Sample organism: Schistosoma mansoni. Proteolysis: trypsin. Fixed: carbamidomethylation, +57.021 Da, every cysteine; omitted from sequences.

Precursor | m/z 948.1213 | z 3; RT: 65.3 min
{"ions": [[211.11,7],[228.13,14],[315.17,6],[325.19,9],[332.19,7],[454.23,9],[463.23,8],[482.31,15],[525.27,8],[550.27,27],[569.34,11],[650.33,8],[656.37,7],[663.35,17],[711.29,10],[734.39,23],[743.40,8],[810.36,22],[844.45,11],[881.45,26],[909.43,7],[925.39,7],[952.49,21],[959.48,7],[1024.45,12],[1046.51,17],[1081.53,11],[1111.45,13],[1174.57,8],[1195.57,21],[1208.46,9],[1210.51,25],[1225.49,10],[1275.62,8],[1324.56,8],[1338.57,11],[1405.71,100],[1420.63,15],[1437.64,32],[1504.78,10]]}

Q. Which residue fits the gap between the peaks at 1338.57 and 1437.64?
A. A gap of 99.07 fits valine (V), residue mass 99.07.

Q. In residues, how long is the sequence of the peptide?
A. It has 26 residues.

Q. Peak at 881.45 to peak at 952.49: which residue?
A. Spacing 71.04 -> alanine (A), residue mass 71.04.

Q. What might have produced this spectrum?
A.
#1 LNGEDVCGQDHLVPLNEAFALSMQGK (prob. 99%)

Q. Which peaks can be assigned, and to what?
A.
b2-NH3: 211.11
b2: 228.13
y3-NH3: 315.17
internal-PLN: 325.19
y3: 332.19
internal-PLNE: 454.23
y4: 463.23
internal-PLNEA: 525.27
y5: 550.27
y6: 663.35
y7: 734.39
y8: 881.45
y9: 952.49
y10: 1081.53
y11: 1195.57
b11-NH3: 1208.46
b11: 1225.49
b12: 1338.57
y13: 1405.71
b13-NH3: 1420.63
b13: 1437.64
y14: 1504.78